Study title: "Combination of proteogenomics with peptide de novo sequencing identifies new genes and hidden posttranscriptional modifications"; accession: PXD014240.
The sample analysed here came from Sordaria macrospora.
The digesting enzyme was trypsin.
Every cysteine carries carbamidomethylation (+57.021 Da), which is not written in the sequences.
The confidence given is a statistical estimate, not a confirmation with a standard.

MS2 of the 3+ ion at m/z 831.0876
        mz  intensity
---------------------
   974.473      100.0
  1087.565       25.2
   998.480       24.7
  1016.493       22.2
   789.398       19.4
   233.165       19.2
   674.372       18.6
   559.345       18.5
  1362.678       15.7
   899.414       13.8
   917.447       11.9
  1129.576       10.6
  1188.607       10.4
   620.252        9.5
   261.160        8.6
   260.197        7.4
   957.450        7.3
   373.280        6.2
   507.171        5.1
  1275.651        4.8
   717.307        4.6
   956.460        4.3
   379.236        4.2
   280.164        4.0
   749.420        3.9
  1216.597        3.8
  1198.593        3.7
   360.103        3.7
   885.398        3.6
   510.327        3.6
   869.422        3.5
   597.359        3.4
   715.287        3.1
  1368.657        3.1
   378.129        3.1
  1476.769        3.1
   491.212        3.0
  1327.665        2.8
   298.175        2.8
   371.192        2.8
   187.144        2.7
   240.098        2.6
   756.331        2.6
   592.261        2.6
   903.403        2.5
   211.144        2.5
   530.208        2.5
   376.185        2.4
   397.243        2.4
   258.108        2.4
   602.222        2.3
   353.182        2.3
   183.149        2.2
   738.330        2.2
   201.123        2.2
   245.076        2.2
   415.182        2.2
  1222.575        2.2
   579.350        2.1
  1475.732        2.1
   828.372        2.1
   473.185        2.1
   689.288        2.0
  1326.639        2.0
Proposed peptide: IFDDEPLSVLSSTIGQDN[Deamidated]GEILK
Est. probability: 99%
Next best: none in contention
Mods: deamidation on N18 | Calculated monoisotopic mass: 2490.2377 Da | Share of listed intensity explained: 87% | Bond coverage: 17 of 22 | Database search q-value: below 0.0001 | From protein: V-type proton ATPase subunit C (SMACR_08457, A0A8S8ZI23) | Position in protein: 16-38 | Measured neutral mass: 2490.241 Da | Residues whose order the peaks leave open: I1-F2, L7-V9, G19-E20, L22-K23
Interpreted peaks:
183.15	internal PL-CO
187.14	y(3)(2+)
201.12	internal LS
211.14	internal PL
233.17	a(2)
245.08	internal DE
260.20	y(2)
261.16	b(2)
280.16	internal PLS-H2O
298.18	internal PLS
360.10	internal DDE
373.28	y(3)
376.19	b(3)
378.13	internal FDD
397.24	internal PLSV
415.18	internal N[Deamidated]GEI
491.21	b(4)
507.17	internal FDDE
510.33	internal PLSVL
559.35	y(5)
592.26	a(5)
597.36	internal PLSVLS
620.25	b(5)
674.37	y(6)
717.31	b(6)
789.40	y(7)
899.41	b(8)-H2O
917.45	y(8)
956.46	y(9)-H2O
957.45	y(9)-NH3
974.47	y(9)
998.48	b(9)-H2O
1016.49	b(9)
1087.57	y(10)
1129.58	b(10)
1188.61	y(11)
1198.59	b(11)-H2O
1216.60	b(11)
1275.65	y(12)
1362.68	y(13)
1475.73	y(14)